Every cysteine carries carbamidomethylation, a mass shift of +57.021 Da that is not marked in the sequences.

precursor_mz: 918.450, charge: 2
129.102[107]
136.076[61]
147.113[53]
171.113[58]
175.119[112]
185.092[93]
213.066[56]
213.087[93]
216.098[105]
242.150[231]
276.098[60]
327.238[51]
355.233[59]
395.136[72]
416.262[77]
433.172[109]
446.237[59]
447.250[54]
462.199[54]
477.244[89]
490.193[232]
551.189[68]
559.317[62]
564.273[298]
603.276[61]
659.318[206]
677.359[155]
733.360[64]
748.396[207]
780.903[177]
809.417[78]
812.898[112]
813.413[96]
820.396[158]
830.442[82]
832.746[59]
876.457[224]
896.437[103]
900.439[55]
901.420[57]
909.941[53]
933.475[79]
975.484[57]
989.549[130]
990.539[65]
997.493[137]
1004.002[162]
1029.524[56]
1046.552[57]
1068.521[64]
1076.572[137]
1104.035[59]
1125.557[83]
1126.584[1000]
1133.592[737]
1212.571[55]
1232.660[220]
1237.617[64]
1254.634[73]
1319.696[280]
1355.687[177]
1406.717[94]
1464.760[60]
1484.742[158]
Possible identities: {"W(diox)GPGSSVGSLQALSSSQR": "90%"}
Elemental formula: C76H122N24O29
Calculated monoisotopic mass: 1834.8810 Da
Matched intensity: 37%
Measured neutral mass: 1834.885 Da
Order taken from the database: P3-G4, S15-Q17
Annotated peaks: 1133.592: y11, 564.273: y5, 1319.696: y13, 876.457: y8, 1232.660: y12, 748.396: y7, 780.903: y16²⁺, 677.359: y6, 1076.572: y10, 989.549: y9, 175.119: y1, 1406.717: y14, 477.244: y4, 809.417: y17²⁺, 276.098: b2, 909.941: precursor-NH3²⁺

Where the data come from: Species in the dataset: Homo sapiens and Mus musculus. Recorded for this sample: strain: hiPSC-derived induced neurons; material: induced neurons; time: 3 weeks; extract: postsynaptic density fraction. Digest: trypsin. The spectra come from Q Exactive, and fragmentation was by HCD.